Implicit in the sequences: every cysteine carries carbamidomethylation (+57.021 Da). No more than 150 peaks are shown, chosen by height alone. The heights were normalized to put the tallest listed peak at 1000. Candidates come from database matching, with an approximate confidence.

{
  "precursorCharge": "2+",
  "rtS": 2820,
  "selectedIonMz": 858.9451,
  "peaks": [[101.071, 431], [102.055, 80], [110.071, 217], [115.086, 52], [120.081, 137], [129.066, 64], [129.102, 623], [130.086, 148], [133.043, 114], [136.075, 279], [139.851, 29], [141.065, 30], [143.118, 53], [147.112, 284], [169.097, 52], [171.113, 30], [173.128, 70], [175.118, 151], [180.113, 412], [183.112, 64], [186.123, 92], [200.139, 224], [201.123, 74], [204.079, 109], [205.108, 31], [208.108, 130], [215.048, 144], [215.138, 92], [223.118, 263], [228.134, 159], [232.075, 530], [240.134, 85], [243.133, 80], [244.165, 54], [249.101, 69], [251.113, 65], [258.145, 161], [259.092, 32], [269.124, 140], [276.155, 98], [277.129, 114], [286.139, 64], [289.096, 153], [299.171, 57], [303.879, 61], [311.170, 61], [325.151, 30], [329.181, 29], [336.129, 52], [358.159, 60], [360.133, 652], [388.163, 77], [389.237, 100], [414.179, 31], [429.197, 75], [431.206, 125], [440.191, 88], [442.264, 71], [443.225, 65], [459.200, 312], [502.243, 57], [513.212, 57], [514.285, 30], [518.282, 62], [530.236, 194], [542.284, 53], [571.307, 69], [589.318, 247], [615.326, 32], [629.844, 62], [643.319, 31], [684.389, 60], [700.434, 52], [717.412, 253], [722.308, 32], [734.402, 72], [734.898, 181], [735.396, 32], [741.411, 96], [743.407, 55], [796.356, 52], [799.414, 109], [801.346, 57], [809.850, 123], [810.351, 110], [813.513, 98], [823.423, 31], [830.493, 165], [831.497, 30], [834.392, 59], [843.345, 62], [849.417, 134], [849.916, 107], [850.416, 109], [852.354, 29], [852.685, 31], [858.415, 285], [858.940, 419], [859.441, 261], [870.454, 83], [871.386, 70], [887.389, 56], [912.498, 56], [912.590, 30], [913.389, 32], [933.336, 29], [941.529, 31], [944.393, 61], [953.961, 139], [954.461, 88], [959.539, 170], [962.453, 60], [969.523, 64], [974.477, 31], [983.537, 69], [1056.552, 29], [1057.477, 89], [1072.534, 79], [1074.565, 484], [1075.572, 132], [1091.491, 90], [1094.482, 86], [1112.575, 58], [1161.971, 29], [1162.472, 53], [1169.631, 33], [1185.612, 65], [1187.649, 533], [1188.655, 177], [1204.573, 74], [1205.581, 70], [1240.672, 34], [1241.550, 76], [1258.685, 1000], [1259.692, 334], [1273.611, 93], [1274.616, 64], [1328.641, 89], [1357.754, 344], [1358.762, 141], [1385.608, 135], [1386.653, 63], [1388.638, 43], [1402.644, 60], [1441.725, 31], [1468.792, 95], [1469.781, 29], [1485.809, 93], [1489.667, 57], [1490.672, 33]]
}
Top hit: ACQVALDEIKAEIEK
Certainty: 0.99
PTMs: only the fixed ones
Elemental formula: C73H125N19O26S
Calculated monoisotopic mass: 1715.8764 Da
Explained intensity: 61%
Bond coverage: 14 of 14
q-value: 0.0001
Source protein: Brefeldin A-inhibited guanine nucleotide-exchange protein 2 (ARFGEF2, Q9Y6D5)
Protein's organism: Homo sapiens
Precursor neutral mass: 1715.876 Da
Marked peaks: 147.112 y1; 276.155 y2; 389.237 y3; 518.282 y4; 589.318 y5; 717.412 y6; 830.493 y7; 959.539 y8; 1074.565 y9; 1187.649 y10; 1258.685 y11; 629.844 y11++; 1357.754 y12; 1485.809 y13; 743.407 y13++; 823.423 y14++; 232.075 b2; 360.133 b3; 459.200 b4; 530.236 b5; 643.319 b6; 887.389 b8; 1328.641 b12; 1441.725 b13; 129.102 y1-H2O; 130.086 y1-NH3; 258.145 y2-H2O; 571.307 y5-H2O; 941.529 y8-H2O; 1056.552 y9-H2O; 1169.631 y10-H2O; 1240.672 y11-H2O; 1468.792 y13-NH3; 734.402 y13-H2O++; 734.898 y13-NH3++; 513.212 b5-NH3; 204.079 a2; 431.206 a4; 502.243 a5; 615.326 a6; 858.940 parent++; 143.118 internal VA-CO; 171.113 internal VA; 200.139 internal KA; 215.138 internal EI-CO; 228.134 internal QV; 243.133 internal EI; 289.096 internal CQ; 299.171 internal QVA; 311.170 internal KAE-H2O; 329.181 internal KAE; 358.159 internal LDE; 388.163 internal CQV; 429.197 internal ALDE; 442.264 internal EIKA; 101.071 Q immonium; 102.055 E immonium; 133.043 C(cam) immonium; 735.396 y13-NH3++ isotope; 831.497 y7 isotope; 859.441 parent++ isotope; 1075.572 y9 isotope; 1188.655 y10 isotope; 1259.692 y11 isotope; 1358.762 y12 isotope

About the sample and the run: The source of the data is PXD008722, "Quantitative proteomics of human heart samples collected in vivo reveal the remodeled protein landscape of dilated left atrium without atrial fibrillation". Source organism: Homo sapiens. Sample details: material: right atrium biopsy; clinical group: mitral valve regurgitation; fraction: 3. Protease: trypsin. Precursors were fragmented using HCD; instrument: Q Exactive.